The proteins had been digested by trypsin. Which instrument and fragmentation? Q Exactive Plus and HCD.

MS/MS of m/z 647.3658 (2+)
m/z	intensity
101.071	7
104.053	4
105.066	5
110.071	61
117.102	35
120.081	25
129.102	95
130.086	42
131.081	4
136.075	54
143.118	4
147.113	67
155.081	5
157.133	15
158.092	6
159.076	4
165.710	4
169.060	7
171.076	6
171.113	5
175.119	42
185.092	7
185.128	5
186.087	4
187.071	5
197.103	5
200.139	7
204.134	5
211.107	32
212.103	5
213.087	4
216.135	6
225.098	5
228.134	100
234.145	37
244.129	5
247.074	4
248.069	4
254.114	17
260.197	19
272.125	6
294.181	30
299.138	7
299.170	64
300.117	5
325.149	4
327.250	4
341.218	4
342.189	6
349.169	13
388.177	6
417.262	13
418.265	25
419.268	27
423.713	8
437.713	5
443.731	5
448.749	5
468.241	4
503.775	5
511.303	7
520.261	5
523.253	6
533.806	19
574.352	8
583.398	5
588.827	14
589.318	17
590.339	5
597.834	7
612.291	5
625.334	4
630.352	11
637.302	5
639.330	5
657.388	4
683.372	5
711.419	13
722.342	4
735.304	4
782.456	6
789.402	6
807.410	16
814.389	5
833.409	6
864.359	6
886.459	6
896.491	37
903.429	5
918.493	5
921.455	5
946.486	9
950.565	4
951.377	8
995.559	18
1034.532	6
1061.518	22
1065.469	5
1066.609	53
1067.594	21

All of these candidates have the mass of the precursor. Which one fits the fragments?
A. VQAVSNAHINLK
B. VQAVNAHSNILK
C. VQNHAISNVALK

B
Matched fragment ions of the b and y series: 12 for A, 16 for B and 7 for C.

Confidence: 99%
Fragment annotation: 228.134 = b2; 129.102 = y1-H2O; 147.113 = y1; 299.170 = b3; 110.071 = imm H; 1066.609 = y10; 130.086 = y1-NH3; 896.491 = y8; 211.107 = b2-NH3; 260.197 = y2; 533.806 = y10(2+); 995.559 = y9; 589.318 = y11-NH3(2+); 807.410 = b8; 588.827 = y11-H2O(2+); 711.419 = y6; 574.352 = y5; 597.834 = y11(2+); 200.139 = a2; 101.071 = imm Q; 1034.532 = b10; 789.402 = b8-H2O; 158.092 = internal NA-CO; 782.456 = y7; 197.103 = internal HS-CO; 448.749 = y8(2+); 903.429 = b9-H2O; 225.098 = internal HS; 921.455 = b9; 171.113 = internal AV; 341.218 = internal NIL; 143.118 = internal AV-CO; 186.087 = internal NA